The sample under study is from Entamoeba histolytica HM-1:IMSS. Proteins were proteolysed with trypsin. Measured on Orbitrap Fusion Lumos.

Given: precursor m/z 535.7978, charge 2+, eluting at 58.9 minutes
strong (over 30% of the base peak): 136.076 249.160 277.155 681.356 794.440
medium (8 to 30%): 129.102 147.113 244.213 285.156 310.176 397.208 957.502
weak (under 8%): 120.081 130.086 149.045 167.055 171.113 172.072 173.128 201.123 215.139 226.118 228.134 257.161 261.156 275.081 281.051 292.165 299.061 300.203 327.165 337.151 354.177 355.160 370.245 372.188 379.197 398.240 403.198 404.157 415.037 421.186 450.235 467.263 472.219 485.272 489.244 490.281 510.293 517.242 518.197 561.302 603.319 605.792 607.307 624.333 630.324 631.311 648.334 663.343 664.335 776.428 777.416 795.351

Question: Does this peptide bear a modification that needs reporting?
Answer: Nope.

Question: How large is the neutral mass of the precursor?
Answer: 1069.581 Da [(m/z − 1.00728) × 2].

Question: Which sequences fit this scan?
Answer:
  LYIGNLSYK: very high

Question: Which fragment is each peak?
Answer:
129.10 y1-H2O
130.09 y1-NH3
136.08 Imm-Y
147.11 y1
171.11 int IG
172.07 int GN
173.13 int LS-CO
201.12 int LS
228.13 int NL
249.16 a2
277.16 b2
285.16 int IGN
292.17 y2-H2O
310.18 y2
372.19 int GNLS
379.20 y3-H2O
397.21 y3
398.24 int IGNL
510.29 y4
561.30 b5
607.31 y5-NH3
624.33 y5
663.34 y6-H2O
664.34 y6-NH3
681.36 y6
776.43 y7-H2O
777.42 y7-NH3
794.44 y7
957.50 y8

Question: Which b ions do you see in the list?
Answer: b2 and b5.